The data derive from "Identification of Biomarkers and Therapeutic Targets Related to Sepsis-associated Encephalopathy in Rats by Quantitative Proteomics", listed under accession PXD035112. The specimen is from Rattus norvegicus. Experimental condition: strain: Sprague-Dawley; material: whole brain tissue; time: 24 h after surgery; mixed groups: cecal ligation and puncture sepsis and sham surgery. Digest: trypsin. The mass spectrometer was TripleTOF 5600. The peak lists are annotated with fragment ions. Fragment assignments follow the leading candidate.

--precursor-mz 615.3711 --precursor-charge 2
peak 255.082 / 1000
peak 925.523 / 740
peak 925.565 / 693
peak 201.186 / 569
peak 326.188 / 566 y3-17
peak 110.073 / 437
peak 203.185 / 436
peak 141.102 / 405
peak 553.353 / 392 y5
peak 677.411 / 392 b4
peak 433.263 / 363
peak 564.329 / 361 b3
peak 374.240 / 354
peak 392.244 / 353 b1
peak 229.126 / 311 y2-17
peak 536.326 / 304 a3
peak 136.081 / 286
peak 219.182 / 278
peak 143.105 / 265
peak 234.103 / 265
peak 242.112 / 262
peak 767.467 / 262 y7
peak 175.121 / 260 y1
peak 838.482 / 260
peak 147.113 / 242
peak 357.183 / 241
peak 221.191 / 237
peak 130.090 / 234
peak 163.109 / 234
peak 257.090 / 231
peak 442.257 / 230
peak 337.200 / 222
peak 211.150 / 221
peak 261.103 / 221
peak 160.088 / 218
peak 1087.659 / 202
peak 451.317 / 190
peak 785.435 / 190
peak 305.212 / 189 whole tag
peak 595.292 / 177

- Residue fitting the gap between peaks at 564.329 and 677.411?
  The separation is 113.082, consistent with leucine or isoleucine (L/I) at residue mass 113.084.

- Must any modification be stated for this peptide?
  Yes, it bears an iTRAQ 8-plex tag on the N-terminus.

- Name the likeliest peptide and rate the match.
  [iTRAQ8plex]-SATLPLPAR
Assignment confidence: 99%

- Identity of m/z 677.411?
  m/z 677.411 is labelled b4, which refers to the first 4 residues (SATL), charge 1+.

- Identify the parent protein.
  RCG57450 (rCG_57450, A6JH59), residues 285 to 293; number of other genes with the same peptide: 1.

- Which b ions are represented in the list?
  b1, b3 and b4.